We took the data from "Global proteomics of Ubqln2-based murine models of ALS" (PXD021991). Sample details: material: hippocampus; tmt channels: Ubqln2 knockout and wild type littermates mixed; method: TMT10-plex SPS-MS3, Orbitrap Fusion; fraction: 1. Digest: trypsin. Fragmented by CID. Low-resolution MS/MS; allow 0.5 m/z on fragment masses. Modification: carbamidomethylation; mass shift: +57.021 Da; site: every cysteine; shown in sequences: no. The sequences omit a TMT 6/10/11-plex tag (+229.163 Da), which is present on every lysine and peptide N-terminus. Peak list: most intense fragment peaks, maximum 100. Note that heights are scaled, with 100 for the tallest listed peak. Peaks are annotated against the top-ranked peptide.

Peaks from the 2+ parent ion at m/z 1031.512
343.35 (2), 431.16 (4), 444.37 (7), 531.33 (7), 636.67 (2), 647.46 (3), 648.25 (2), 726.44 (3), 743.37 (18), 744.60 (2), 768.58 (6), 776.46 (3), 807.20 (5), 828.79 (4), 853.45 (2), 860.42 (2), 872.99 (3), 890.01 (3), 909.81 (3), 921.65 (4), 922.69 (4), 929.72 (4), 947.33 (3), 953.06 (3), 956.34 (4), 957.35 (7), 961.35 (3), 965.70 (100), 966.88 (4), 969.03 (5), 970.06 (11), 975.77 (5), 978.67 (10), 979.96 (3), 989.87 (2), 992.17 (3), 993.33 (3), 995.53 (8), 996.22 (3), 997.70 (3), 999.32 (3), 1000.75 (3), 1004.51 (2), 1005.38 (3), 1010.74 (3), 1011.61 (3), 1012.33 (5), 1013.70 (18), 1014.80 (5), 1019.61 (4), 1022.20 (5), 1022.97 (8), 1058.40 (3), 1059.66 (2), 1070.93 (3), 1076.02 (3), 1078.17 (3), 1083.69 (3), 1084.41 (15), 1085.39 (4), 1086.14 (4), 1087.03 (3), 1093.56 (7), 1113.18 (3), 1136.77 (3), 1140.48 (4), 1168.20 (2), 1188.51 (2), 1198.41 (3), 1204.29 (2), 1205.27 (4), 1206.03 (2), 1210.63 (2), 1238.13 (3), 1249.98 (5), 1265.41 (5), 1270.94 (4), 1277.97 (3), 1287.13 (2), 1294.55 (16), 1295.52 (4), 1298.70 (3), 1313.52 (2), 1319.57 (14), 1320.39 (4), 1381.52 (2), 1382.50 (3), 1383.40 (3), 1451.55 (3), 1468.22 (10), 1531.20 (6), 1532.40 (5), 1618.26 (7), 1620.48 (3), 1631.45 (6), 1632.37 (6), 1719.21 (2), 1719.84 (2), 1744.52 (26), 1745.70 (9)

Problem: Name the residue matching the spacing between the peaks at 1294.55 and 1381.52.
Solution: A difference of 86.97 is observed; it matches serine (S), residue mass 87.03.

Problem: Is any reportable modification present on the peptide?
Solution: No modification to report.

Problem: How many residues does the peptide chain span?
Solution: Length: 17 residues.

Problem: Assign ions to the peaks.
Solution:
ion	m/z
b1	343.35
y4	431.16
b2	444.37
b3	531.33
b5	743.37
y9-NH3	961.35
y9	978.67
b8	1084.41
b8 13C	1085.39
y10	1093.56
b10	1294.55
b10 13C	1295.52
y12	1319.57
y12 13C	1320.39
b11	1381.52
b14	1744.52
b14 13C	1745.70

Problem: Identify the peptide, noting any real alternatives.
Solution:
  LTSPDPEDPLSSYINAN	confident, 99%

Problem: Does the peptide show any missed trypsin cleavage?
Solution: None were missed.

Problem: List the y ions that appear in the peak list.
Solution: y4, y9, y10 and y12.

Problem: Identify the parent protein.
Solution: Tyrosine-protein phosphatase non-receptor type 5 (Ptpn5, P54830, Mus musculus), residues 317 to 333.

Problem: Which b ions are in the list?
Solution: b1, b2, b3, b5, b8, b10, b11 and b14.